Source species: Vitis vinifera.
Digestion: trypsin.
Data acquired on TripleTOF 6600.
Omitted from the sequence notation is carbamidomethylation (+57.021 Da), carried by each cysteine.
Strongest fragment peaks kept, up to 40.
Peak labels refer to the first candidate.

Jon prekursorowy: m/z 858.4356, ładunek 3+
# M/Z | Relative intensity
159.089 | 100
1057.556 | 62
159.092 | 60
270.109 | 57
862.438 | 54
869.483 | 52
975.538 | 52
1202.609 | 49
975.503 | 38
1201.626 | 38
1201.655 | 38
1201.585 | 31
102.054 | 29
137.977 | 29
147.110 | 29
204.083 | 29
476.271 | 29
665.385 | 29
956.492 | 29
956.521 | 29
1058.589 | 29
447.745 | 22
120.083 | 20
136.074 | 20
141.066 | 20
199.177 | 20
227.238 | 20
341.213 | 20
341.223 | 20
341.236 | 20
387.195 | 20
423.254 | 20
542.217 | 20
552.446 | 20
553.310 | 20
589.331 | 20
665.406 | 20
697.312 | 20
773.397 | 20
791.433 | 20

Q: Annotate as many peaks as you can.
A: y1 147.110, y3 423.254, y5 665.385, y7 869.483, y8 956.521, y9 1057.556, b4 387.195, b8 791.433, b9 862.438, b10 975.538, b12 1201.626, b2-H2O 141.066, b3-H2O 270.109, b8-H2O 773.397, Imm-E 102.054, Imm-F 120.083, Imm-Y 136.074, Imm-W 159.092, b12 isotope 1202.609

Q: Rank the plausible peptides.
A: GTEVIGPHAIPEWETSGFIEYIK (99%)